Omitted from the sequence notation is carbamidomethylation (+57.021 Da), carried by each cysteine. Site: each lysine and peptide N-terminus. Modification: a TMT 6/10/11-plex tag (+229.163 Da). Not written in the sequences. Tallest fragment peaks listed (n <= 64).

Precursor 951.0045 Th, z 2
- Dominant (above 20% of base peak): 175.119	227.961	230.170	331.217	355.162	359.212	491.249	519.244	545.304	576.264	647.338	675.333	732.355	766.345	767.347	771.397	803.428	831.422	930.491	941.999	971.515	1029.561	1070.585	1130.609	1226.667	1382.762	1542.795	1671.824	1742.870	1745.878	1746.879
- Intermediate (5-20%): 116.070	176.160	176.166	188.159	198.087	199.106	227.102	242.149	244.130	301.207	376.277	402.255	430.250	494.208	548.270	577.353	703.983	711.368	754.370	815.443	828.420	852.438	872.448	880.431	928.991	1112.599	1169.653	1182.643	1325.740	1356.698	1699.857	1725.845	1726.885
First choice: ECGVGVVVTPEQIER - 0.99
Modifications: only the fixed ones; Theoretical neutral mass: 1899.9927 Da; Explained intensity: 71%; Bond coverage: 11 of 14; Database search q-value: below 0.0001
Fragment ions: y1 (175.119), y4 (545.304), y6 (771.397), y7 (872.448), y8 (971.515), y9 (1070.585), y10 (1169.653), y11 (1226.667), y12 (1325.740), y13 (1382.762), y14 (1542.795), b1 (359.212), b2 (519.244), b3 (576.264), b4 (675.333), b5 (732.355), b6 (831.422), b7 (930.491), b8 (1029.561), b9 (1130.609), b11 (1356.698), b14 (1726.885), y6-NH3 (754.370), b9-H2O (1112.599), a1 (331.217), a2 (491.249), a3 (548.270), a4 (647.338), a6 (803.428), precursor-H2O^2 (941.999), int TP (199.106), int PE (227.102), int QI (242.149), int PEQ (355.162), intact tag (230.170)

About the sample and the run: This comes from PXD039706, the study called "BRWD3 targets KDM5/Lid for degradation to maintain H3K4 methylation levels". In terms of species, the sample is from Drosophila melanogaster. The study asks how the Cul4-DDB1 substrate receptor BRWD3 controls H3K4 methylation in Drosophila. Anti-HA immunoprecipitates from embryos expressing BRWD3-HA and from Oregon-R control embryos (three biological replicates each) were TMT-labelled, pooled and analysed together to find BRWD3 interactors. Sample conditions: material: embryos; time: 18-24 h after egg laying; extract: anti-HA immunoprecipitation; mixed conditions: BRWD3-HA IP and Oregon-R control IP, 3 replicates each. Enzyme: trypsin. Fragmentation was carried out by HCD, with Orbitrap Fusion as the instrument.